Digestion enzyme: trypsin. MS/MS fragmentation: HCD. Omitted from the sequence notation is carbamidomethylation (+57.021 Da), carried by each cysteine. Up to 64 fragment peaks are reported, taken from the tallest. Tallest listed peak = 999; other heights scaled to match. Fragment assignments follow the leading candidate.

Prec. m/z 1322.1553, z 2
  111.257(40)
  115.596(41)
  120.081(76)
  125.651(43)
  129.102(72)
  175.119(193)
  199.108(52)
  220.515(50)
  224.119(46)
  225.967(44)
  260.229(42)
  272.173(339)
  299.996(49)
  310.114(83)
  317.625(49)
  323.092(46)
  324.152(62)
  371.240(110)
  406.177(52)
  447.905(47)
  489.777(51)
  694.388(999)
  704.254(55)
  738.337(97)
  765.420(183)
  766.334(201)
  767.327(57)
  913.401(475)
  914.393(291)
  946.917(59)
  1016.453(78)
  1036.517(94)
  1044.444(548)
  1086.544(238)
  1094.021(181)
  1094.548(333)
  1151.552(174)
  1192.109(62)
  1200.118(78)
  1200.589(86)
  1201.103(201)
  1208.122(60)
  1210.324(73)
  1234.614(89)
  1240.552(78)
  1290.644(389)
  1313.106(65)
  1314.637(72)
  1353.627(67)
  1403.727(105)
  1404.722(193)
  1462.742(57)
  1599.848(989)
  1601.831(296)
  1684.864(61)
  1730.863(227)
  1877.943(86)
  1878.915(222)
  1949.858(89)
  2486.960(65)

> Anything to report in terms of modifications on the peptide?
Yes, record deamidation on N4.

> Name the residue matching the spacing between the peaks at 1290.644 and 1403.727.
For a gap of 113.083, the match is leucine or isoleucine (L/I), with residue mass 113.084.

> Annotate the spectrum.
120.081 -> Imm-F | 175.119 -> y1 | 272.173 -> y2 | 310.114 -> internal DGH | 324.152 -> internal PPE | 371.240 -> y3 | 694.388 -> y6 | 738.337 -> a7 | 765.420 -> y7 | 766.334 -> b7 | 913.401 -> b8 | 1016.453 -> a9 | 1036.517 -> y19²⁺ | 1044.444 -> b9 | 1086.544 -> y10 | 1094.021 -> y20²⁺ | 1151.552 -> y21²⁺ | 1240.552 -> b11 | 1290.644 -> y12 | 1353.627 -> b12 | 1403.727 -> y13 | 1599.848 -> y15 | 1730.863 -> y16 | 1877.943 -> y17

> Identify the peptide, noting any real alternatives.
- VELN(deam)DGHFMPVLGFGTYAPPEVPR (almost certain)

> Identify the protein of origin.
Aldo-keto reductase family 1 member C4 (AKR1C4, P17516), residues 8 to 31.

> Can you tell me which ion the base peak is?
You are looking at y6 at m/z 694.388, which corresponds to the last 6 residues (PPEVPR), charge 1+.

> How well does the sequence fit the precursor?
m/z (calc) = 1322.1492; error = +4.6 ppm.

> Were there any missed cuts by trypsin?
The peptide contains none.